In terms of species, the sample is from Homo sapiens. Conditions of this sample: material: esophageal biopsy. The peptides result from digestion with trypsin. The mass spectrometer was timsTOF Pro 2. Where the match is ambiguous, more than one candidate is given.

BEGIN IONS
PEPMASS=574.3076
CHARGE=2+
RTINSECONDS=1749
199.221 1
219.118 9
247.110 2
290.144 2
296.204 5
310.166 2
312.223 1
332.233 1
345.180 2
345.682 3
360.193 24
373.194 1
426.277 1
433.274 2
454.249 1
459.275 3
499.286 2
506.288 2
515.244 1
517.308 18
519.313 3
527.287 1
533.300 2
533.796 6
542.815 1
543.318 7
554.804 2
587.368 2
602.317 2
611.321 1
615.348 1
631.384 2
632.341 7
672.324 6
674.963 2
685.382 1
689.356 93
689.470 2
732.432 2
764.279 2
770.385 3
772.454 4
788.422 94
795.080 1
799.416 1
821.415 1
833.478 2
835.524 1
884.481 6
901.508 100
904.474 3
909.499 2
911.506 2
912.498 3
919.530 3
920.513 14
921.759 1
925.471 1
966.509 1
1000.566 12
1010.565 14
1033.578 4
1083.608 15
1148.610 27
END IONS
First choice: M[Oxidation]VLVGDVKDR
Match confidence: 99%
Modified residues: oxidation on M1
Molecular formula: C48H86N14O16S
Intensity explained: 69%
Observed mass: 1146.601 Da
Fragment annotation:
a2	219.118
b2	247.110
y2	290.144
y6²⁺	345.180
b3	360.193
y4	517.308
y5	632.341
y6-NH3	672.324
y6	689.356
y7	788.422
y8-NH3	884.481
y8	901.508
b9-CH4SO	909.499
y9	1000.566